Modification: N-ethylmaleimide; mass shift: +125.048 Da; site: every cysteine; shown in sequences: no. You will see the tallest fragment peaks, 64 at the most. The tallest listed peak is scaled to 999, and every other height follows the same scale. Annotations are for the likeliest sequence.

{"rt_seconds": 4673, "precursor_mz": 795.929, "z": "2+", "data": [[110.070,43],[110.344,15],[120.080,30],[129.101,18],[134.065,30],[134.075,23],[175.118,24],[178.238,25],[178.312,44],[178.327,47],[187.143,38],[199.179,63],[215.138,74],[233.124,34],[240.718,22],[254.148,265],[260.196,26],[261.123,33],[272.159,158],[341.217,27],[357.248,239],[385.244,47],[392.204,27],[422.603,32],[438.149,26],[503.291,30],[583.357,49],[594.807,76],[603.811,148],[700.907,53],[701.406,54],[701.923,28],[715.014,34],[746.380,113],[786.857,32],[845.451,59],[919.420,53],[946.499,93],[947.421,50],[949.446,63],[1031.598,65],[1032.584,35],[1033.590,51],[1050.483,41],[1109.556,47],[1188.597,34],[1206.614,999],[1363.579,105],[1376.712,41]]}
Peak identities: 129.101 [y1-H2O], 187.143 [a2], 215.138 [b2], 254.148 [b3-H2O], 260.196 [y2], 261.123 [PY internal], 272.159 [b3], 357.248 [a4], 385.244 [b4], 594.807 [y10-H2O++], 603.811 [y10++], 746.380 [y6], 845.451 [y7], 946.499 [y8], 1109.556 [y9], 1188.597 [y10-H2O], 1206.614 [y10], 1376.712 [y12]
Leading candidate: ITGLPYTVGWQDLK (confidence 0.99)
PTMs: none
Chemical formula: C75H115N17O21
Bond coverage: 8 of 13
Neutral mass: 1589.843 Da
Specificity: one end was not made by the enzyme

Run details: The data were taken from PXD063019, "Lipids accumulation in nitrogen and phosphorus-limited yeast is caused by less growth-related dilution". Organisms in this study: Yarrowia lipolytica and Rhodotorula toruloides. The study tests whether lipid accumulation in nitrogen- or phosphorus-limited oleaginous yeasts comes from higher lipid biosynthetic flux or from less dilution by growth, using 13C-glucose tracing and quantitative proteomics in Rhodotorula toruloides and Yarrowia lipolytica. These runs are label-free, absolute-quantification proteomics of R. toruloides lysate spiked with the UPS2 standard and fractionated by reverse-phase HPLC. Proteins were proteolysed with trypsin. Spectra were acquired by HCD fragmentation.